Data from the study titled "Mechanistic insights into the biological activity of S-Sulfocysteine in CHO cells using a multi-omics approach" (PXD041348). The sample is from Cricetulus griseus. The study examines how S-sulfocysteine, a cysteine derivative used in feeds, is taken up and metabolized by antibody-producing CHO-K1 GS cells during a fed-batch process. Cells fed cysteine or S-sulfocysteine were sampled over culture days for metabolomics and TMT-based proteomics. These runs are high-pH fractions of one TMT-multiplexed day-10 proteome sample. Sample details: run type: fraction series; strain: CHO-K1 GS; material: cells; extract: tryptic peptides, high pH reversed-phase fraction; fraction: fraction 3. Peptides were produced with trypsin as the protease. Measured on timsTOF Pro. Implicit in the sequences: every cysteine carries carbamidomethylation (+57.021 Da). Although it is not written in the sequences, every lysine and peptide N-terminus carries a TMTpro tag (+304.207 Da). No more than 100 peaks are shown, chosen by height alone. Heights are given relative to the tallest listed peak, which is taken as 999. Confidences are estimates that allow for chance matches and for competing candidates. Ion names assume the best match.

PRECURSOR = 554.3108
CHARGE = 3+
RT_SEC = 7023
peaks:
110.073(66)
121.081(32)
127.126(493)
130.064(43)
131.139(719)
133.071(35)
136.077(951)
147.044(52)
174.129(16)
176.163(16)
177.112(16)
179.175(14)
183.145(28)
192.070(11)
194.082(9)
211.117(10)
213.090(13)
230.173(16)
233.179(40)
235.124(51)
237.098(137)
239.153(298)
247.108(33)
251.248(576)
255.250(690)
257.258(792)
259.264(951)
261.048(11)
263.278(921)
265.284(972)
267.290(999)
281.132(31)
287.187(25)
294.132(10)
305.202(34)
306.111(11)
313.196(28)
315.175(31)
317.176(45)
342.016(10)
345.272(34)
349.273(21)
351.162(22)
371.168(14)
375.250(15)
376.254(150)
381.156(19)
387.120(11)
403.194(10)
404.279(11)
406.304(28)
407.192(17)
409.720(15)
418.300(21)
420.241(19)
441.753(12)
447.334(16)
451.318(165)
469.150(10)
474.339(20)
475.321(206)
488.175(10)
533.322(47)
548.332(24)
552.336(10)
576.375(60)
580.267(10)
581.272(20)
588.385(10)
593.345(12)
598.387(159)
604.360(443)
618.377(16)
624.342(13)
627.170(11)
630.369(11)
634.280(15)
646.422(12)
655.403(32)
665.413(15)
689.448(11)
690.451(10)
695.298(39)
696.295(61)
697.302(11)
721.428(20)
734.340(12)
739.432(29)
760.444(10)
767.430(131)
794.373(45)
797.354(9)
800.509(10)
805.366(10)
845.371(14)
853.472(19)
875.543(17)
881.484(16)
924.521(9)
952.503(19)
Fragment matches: y1+ +K = 451.318; y2+ +F = 598.387; y3+ +G = 655.403; b1+ +D = 420.241; b2+ +C = 580.267; b3+ +D = 695.298; b4+ +V = 794.373; reporter ion = 127.126; reporter ion = 131.139
Hits:
#1 DCDVLVGFK, 0.90
Chemical formula: C62[13C]14H123N13[15N]4O21S
Precursor mass error: -2.7 ppm
Matched intensity: 15%
Bond coverage: 7 of 8
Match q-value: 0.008
Measured neutral mass: 1659.911 Da
Residues whose order the peaks leave open: L5-V6